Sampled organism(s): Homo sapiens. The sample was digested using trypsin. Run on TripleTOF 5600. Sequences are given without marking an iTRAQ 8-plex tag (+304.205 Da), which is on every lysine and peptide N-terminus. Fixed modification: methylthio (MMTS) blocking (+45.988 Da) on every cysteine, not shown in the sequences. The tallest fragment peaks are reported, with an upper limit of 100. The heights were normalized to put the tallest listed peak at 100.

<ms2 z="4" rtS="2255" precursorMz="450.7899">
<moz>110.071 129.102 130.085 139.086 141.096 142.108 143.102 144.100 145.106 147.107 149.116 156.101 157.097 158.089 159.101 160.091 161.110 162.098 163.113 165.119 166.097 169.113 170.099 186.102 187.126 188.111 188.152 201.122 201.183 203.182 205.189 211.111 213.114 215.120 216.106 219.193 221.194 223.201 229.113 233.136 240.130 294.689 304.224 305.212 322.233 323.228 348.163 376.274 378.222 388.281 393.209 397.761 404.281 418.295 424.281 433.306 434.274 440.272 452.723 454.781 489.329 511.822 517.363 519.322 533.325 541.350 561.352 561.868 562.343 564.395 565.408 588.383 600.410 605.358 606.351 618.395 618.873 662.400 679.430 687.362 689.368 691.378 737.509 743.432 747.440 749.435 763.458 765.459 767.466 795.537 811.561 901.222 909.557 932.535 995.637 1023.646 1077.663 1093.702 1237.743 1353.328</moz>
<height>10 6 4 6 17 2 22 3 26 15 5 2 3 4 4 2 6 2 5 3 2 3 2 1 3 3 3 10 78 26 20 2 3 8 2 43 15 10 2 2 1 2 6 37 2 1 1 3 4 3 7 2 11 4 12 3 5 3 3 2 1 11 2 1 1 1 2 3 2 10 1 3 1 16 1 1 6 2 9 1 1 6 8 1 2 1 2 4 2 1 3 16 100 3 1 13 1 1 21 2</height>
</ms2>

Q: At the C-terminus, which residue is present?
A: Lysine, symbol K.

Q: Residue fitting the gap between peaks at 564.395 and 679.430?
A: The gap amounts to 115.035; the matching residue is aspartate (D) at residue mass 115.027.

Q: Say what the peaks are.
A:
564.40  y2 +IK
679.43  y3 +D
737.51  b1 +K
397.76  b2^2 +G
909.56  b3 +D
511.82  b4^2 +I
561.35  b5^2 +V
618.87  b6^2 +D
433.31  y1-18
662.40  y3-17
305.21  whole tag

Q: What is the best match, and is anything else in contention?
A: KGDIVDIK
Probability: 0.98
Other contenders: none in contention

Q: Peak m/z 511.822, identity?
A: That peak, m/z 511.822, is b4^2: the first 4 residues (KGDI), charge 2+.